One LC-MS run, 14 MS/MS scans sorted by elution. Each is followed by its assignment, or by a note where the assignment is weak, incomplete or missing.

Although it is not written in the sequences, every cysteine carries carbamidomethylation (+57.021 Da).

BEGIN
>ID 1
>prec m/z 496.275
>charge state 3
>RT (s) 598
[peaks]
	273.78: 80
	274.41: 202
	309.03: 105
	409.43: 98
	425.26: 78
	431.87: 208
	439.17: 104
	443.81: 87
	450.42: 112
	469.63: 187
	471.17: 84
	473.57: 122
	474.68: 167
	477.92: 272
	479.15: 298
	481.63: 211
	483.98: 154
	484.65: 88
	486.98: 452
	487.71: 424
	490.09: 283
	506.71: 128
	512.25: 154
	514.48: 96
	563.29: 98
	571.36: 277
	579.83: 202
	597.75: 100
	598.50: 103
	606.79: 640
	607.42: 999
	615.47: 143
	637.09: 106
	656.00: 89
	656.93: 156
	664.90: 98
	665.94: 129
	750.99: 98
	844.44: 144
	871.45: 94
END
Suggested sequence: GTVATGRVERGQ[Deamidated]VR
How sure: 98%
Share of listed intensity explained: 29%; Protein's organism: Trichococcus patagoniensis
Marked peaks: 274.41 [y2+], 514.48 [b10++], 579.83 [y10++], 598.50 [b12-H2O++ or y5-H2O+], 607.42 [b12++], 615.47 [y11++], 656.93 [b13++], 664.90 [y12++], 844.44 [y7+], 871.45 [b9+]

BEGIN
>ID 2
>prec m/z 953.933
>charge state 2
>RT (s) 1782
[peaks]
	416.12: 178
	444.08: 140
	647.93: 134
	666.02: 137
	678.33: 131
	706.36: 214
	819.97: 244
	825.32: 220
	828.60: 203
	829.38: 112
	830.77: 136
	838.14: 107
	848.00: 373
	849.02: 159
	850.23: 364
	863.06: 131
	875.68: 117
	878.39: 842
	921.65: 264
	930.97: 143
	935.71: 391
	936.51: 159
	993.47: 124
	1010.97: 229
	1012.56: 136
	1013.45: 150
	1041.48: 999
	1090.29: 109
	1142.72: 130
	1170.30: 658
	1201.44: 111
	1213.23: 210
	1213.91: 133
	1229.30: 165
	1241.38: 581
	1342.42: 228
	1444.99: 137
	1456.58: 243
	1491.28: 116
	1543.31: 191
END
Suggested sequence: YSISNTAEYGDYVS[Formyl]GPR
How sure: 65%
Competing matches: another sequence or form 35%
Marked peaks: 444.08 [y4+], 666.02 [b6+], 706.36 [y6+], 819.97 [y15-H2O++], 828.60 [y15++], 878.39 [y8+], 1041.48 [y9+], 1170.30 [y10+], 1201.44 [b11+], 1241.38 [y11+], 1342.42 [y12+], 1456.58 [y13+], 1543.31 [y14+]

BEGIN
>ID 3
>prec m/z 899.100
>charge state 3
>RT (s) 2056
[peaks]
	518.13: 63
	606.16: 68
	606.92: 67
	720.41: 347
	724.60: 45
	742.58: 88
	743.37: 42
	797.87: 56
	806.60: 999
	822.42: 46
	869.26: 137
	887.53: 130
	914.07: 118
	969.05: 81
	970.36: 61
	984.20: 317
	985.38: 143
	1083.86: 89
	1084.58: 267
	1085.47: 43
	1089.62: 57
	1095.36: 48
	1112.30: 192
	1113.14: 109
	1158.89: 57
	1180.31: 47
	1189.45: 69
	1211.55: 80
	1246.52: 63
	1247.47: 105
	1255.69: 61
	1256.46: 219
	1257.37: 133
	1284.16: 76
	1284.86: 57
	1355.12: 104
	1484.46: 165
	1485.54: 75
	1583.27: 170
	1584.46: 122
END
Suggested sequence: YDTTQGRFN[Deamidated]GDVEVKDGFFTVNGK
How sure: 95%
Share of listed intensity explained: 76%; Protein's organism: Trichococcus patagoniensis
Marked peaks: 518.13 [y5+], 606.16 [y11++], 720.41 [y13++], 742.58 [b13++], 806.60 [y15++ or y22+++], 869.26 [y8+], 914.07 [b16++], 969.05 [b8+], 984.20 [y9+], 985.38 [y9+ 13C], 1089.62 [b19++], 1095.36 [y10-NH3+], 1112.30 [y10+], 1113.14 [y10+ 13C], 1158.89 [y21++], 1180.31 [b21-H2O++], 1189.45 [b21++], 1211.55 [y11+], 1246.52 [b22++], 1256.46 [b11+], 1257.37 [b11+ 13C], 1484.46 [b13+], 1485.54 [b13+ 13C], 1583.27 [b14+], 1584.46 [b14+ 13C]

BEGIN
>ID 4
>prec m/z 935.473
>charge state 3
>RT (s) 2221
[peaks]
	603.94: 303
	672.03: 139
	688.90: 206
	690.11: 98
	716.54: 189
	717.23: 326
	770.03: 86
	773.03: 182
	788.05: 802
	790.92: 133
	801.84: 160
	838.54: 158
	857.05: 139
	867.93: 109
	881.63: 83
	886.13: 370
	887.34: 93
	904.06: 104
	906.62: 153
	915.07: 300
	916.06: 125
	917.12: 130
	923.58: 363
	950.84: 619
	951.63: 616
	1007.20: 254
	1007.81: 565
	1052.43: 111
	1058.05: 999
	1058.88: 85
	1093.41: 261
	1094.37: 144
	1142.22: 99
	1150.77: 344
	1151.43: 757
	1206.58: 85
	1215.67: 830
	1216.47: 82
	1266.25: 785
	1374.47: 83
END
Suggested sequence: SGETEDATIADIAVATNAGQIKTGS[Formyl]LSR
How sure: 10%
Competing matches: SGETEDATIADIAVATNAGQIKTGSLS[Formyl]R 10%; SGETEDATIADIAVAT[Formyl]NAGQIKTGSLSR 10%; SGETEDATIADIAVATNAGQIKT[Formyl]GSLSR 5%; another sequence or form 65%
Marked peaks (first sequence): 716.54 [y14++], 801.84 [y16++], 857.05 [b18-H2O++], 906.62 [y27+++ or y18-H2O++], 950.84 [y19++], 1007.81 [y20++], 1058.05 [y21++], 1093.41 [y22++], 1142.22 [y23-H2O++], 1151.43 [y23++], 1206.58 [b25-H2O++ or y24-H2O++], 1215.67 [y24++ or b25++], 1266.25 [y25++]

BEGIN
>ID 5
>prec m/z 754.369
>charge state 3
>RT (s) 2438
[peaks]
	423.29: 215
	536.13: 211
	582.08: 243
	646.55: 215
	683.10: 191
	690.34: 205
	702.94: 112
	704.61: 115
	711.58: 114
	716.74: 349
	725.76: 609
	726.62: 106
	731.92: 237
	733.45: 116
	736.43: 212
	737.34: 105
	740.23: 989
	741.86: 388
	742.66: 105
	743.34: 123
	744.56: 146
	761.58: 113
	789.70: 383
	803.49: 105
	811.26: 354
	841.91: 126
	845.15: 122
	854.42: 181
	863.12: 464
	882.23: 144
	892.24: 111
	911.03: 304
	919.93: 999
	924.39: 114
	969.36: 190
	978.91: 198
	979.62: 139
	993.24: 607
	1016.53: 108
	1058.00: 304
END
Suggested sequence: AHASNVGIAS[Formyl]NLESAAGFLM[Oxidation]EK
How sure: 50%
Competing matches: AHAS[Formyl]NVGIASNLESAAGFLM[Oxidation]EK 30%; another sequence or form 20%
Marked peaks (first sequence): 536.13 [y4+], 582.08 [b12++], 646.55 [b13++], 683.10 [y5+], 690.34 [b14++], 716.74 [b15-H2O++], 725.76 [b15++], 740.23 [y6+], 761.58 [b16++], 789.70 [b17++], 811.26 [y7+], 854.42 [b18-H2O++], 863.12 [b18++], 882.23 [y8+], 911.03 [b19-H2O++], 919.93 [b19++], 969.36 [y9+], 993.24 [b20++], 1058.00 [b21++]

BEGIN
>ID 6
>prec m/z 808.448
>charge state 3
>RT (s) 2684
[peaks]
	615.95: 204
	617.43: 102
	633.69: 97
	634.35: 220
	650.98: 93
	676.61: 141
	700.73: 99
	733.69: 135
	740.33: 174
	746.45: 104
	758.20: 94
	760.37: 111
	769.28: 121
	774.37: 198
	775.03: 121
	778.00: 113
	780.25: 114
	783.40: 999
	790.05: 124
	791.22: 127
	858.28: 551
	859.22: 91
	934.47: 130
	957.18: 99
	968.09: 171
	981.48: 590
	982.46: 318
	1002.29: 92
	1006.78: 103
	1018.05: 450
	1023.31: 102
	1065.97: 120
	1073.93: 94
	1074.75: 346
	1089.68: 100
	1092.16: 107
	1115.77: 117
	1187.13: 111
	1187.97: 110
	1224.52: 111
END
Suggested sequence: DIQQAALKNEIQNVELQVIT[Formyl]K
How sure: 75%
Competing matches: DIQQAALKNEIQNVELQVITK[Formyl] 15%
Protein's organism: Trichococcus patagoniensis
Marked peaks (first sequence): 733.69 [b13++], 740.33 [b7+], 774.37 [b14-H2O++], 783.40 [b14++], 858.28 [y7+], 859.22 [y7+ 13C], 934.47 [y16++], 1018.05 [b18++], 1074.75 [b19++], 1224.52 [b11+]

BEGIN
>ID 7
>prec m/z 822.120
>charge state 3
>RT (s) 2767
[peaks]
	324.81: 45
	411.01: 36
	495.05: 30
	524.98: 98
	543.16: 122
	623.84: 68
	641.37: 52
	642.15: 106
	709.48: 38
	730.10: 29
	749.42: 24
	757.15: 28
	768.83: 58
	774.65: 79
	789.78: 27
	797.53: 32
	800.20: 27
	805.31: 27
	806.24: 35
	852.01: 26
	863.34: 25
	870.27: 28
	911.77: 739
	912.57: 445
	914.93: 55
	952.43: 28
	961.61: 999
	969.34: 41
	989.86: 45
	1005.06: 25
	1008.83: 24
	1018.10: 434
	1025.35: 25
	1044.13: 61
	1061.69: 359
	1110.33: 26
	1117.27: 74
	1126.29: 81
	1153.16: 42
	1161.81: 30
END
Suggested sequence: AAAESIVPNT[Formyl]TGAAKAIGDVLPELK
How sure: 15%
Competing matches: AAAESIVPNTT[Formyl]GAAKAIGDVLPELK 15%; another sequence or form 70%
Marked peaks (first sequence): 543.16 [b6+], 642.15 [b14++ or b7+], 911.77 [y18++], 961.61 [y19++], 1018.10 [y20++], 1061.69 [y21++], 1126.29 [y22++], 1161.81 [y23++]

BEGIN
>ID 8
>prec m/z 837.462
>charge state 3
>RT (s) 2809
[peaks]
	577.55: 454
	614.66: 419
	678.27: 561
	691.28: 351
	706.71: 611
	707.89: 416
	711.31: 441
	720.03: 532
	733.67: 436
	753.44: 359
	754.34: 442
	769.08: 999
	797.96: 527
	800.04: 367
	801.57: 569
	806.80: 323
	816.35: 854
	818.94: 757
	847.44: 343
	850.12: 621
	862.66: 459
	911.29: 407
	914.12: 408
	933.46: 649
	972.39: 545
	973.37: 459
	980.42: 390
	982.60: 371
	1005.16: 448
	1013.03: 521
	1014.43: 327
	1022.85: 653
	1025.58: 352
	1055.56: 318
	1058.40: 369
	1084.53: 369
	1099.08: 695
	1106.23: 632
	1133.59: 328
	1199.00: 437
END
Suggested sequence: AGAIEQLEVWGQRVGVPVVTSDAK as its M+1 isotope
How sure: 90%
Share of listed intensity explained: 27%; Protein's organism: Trichococcus patagoniensis
Marked peaks: 614.66 [y12++], 678.27 [y13++], 720.03 [b13++], 797.96 [b15++], 800.04 [y15++], 816.35 [y8+], 847.44 [b16++], 914.12 [y17++], 972.39 [y10+], 1099.08 [y20++]

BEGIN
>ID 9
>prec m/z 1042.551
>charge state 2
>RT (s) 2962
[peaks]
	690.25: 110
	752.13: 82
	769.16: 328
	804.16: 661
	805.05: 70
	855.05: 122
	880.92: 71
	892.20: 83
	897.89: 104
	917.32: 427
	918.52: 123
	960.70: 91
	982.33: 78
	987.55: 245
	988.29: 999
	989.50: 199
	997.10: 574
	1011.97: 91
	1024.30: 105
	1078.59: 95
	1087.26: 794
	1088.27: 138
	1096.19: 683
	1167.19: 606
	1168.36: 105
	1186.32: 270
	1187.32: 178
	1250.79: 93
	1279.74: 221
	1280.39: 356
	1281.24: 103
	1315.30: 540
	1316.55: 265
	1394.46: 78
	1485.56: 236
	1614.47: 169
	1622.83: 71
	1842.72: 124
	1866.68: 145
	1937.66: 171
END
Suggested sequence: IQEVEGIEVVAINDLT[Formyl]DAK
How sure: 85%
Competing matches: another sequence or form 15%
Share of listed intensity explained: 81%; Protein's organism: Trichococcus patagoniensis
Marked peaks: 690.25 [y6+], 752.13 [b7-NH3+], 769.16 [b7+], 804.16 [y7+], 805.05 [y7+ 13C], 917.32 [y8+], 918.52 [y8+ 13C], 988.29 [y9+], 997.10 [b9+], 1087.26 [y10+], 1088.27 [y10+ 13C], 1096.19 [b10+], 1167.19 [b11+], 1168.36 [b11+ 13C], 1186.32 [y11+], 1187.32 [y11+ 13C], 1280.39 [b12+], 1281.24 [b12+ 13C], 1315.30 [y12+], 1394.46 [b13+], 1485.56 [y14+], 1614.47 [y15+], 1622.83 [b15+], 1842.72 [y17+], 1866.68 [b17+], 1937.66 [b18+]

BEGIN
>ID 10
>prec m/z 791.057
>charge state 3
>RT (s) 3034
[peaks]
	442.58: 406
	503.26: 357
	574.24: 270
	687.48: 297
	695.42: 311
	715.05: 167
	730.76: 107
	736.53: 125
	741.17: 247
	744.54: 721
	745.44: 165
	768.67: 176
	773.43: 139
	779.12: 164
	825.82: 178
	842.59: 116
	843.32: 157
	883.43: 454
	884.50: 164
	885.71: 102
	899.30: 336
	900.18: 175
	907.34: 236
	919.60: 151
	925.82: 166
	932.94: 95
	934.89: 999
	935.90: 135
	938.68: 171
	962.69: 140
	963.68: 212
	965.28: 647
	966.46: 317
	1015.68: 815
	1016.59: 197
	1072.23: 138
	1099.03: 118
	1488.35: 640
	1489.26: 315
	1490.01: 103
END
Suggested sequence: DLLTDYDFPGDDVPVIAGSALR and a sodium ion in place of a proton (+21.982 Da), position not fixed by the fragments
How sure: 40%
Competing matches: another sequence or form 60%
Marked peaks: 503.26 [y5+], 574.24 [y6+], 687.48 [y7+], 744.54 [b13++], 768.67 [y15++], 825.82 [y16++], 843.32 [b15++], 883.43 [y9+], 884.50 [y9+ 13C], 899.30 [b16++], 907.34 [y17++], 925.82 [b17-H2O++], 934.89 [b17++], 963.68 [b18++], 965.28 [y18++ or b8-H2O+], 1015.68 [y19++], 1072.23 [y20++], 1099.03 [b21++]

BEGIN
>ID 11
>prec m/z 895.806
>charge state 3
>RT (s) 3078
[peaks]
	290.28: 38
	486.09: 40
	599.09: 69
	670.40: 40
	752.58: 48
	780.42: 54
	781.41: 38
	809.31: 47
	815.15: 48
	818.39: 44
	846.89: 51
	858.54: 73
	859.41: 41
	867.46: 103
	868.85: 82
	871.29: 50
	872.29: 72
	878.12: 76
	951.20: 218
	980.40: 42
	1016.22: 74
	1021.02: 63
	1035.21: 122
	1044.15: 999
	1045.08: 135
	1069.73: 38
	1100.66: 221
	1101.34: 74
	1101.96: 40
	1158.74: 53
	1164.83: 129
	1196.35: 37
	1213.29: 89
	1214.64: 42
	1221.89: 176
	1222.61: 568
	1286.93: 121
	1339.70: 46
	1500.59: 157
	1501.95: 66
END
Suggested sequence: IEDQLGELAVYDGLKS[Formyl]FYNLKNK
How sure: 70%
Competing matches: IEDQLGELAVYDGLK[Formyl]SFYNLKNK 5%; another sequence or form 25%
Marked peaks (first sequence): 486.09 [b4+], 670.40 [y11++], 951.20 [y16++], 1035.21 [y18-H2O++ or b18++], 1044.15 [y18++], 1100.66 [y19++], 1164.83 [y20++], 1213.29 [b21++ or y21-H2O++], 1214.64 [b11-NH3+], 1222.61 [y21++], 1286.93 [y22++], 1339.70 [y11+]

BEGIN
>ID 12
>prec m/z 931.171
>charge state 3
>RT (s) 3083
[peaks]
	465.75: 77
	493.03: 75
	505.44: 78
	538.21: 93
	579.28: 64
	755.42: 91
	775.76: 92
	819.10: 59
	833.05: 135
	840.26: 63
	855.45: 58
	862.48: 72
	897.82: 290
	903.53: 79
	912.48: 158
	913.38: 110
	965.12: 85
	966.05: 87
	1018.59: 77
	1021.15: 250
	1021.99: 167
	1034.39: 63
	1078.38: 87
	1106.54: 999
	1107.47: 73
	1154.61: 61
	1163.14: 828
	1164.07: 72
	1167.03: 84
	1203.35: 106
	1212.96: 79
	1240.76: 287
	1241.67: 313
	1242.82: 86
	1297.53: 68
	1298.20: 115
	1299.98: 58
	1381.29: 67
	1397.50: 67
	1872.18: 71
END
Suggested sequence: VPLGVIGIIYESRPNVTADASALCFK as its M+1 isotope
How sure: 80%
Competing matches: another sequence or form 20%
Marked peaks: 579.28 [b6+], 775.76 [y14++ or y21+++], 819.10 [y15++], 862.48 [b9+], 897.82 [y25+++], 965.12 [y17++], 1078.38 [y19++], 1106.54 [y20++], 1154.61 [b11+], 1163.14 [y21++], 1212.96 [y22++], 1241.67 [b12+], 1242.82 [b12+ 13C], 1297.53 [y24++]

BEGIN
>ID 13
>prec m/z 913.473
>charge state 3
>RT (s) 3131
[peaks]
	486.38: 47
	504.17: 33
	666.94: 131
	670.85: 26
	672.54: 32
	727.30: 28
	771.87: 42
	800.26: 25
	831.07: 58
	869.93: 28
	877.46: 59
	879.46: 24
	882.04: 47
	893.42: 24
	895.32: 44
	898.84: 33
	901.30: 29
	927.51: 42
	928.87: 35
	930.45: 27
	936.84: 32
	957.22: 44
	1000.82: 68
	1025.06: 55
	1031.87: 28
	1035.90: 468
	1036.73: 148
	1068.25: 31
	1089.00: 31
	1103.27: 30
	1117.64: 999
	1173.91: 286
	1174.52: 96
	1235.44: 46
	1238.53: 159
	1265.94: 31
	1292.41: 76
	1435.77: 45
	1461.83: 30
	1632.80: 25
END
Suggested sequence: FNEIYPNIEVELIEESSKVVEEK as its M+1 isotope
How sure: 85%
Competing matches: another sequence or form 15%
Share of listed intensity explained: 60%; Protein's organism: Trichococcus patagoniensis
Marked peaks: 666.94 [b5+], 930.45 [y16++], 1035.90 [y18++], 1068.25 [b18++], 1117.64 [y19++ or b19++], 1173.91 [y20++], 1238.53 [y21++], 1461.83 [b12+]

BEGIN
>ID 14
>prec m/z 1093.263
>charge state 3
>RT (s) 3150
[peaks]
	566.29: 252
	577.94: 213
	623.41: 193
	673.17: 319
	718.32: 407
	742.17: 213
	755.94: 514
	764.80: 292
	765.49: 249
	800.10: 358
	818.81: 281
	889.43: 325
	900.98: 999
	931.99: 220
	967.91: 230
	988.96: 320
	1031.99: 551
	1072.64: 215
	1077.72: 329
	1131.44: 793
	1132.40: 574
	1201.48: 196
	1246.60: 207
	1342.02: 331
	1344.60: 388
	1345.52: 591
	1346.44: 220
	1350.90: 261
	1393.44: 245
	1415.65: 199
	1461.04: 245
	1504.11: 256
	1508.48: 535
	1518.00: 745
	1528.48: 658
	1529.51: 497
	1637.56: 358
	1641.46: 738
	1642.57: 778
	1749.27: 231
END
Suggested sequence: AVEYDPNRTANIALIQYVDGIKT[Formyl]YIIAPK
How sure: 40%
Competing matches: another sequence or form 60%
Marked peaks: 566.29 [y10++], 577.94 [b5+], 673.17 [y12++ or b12++], 764.80 [b14++], 818.81 [y14++], 900.98 [y24+++], 931.99 [y16++], 967.91 [y17++], 1131.44 [y10+], 1132.40 [y10+ 13C], 1246.60 [y11+], 1344.60 [b12+], 1345.52 [y12+], 1346.44 [y12+ 13C], 1350.90 [y24++], 1415.65 [b13+], 1508.48 [y13+], 1518.00 [b27++], 1528.48 [b14+], 1529.51 [b14+ 13C], 1641.46 [b15+], 1642.57 [b15+ 13C]

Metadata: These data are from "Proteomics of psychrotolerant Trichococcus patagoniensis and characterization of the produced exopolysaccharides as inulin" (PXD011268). This one is from Trichococcus patagoniensis. Sample conditions: strain: DSM 18806T; material: cells; treatment: growth at 0 °C; extract: French press lysate, in-gel tryptic digest; fraction: gel slice c. For digestion, trypsin was used. MS instrument: LTQ Orbitrap | fragmentation: CID. MS2 resolution: low (0.5 m/z tolerance).